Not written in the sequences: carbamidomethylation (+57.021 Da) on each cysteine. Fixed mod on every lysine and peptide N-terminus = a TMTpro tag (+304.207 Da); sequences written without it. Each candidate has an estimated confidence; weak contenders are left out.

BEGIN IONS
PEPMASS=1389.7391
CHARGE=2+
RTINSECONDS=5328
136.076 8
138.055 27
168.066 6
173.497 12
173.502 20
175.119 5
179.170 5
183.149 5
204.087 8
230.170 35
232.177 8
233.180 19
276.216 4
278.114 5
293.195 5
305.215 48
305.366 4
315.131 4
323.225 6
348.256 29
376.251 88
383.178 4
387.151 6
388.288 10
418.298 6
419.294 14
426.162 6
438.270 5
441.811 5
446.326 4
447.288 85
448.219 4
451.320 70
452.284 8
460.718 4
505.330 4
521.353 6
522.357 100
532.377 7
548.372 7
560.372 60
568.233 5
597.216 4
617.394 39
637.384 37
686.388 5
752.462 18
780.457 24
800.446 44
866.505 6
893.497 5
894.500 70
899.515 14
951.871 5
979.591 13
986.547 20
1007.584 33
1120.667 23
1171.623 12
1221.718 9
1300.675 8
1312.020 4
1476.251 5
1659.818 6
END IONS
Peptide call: AALGYNILTQEEGQSVYDAK (99%)
Precursor mass error: -3.5 ppm | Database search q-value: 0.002 | Precursor neutral mass: 2777.464 Da
Interpreted peaks: {"y1": 451.320, "y2": 522.357, "y3": 637.384, "y4": 800.446, "y5": 899.515, "y6": 986.547, "y8": 1171.623, "y9": 1300.675, "b1": 376.251, "b2": 447.288, "b3": 560.372, "b4": 617.394, "b5": 780.457, "b6": 894.500, "b7": 1007.584, "b8": 1120.667, "b9": 1221.718, "y2-NH3": 505.330, "a1": 348.256, "a2": 419.294, "a3": 532.377, "a5": 752.462, "a6": 866.505, "a7": 979.591, "int YN": 278.114, "int EGQ": 315.131, "int QEE": 387.151, "int LGYN": 448.219, "imm(Y)": 136.076, "tag ion": 305.215}

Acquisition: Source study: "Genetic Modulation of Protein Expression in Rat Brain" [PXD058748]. Species sampled: Rattus norvegicus. Sample conditions: material: whole brain. The peptides come from proteins digested with trypsin. Mass spectrometer: Orbitrap Fusion. Fragmentation method: HCD.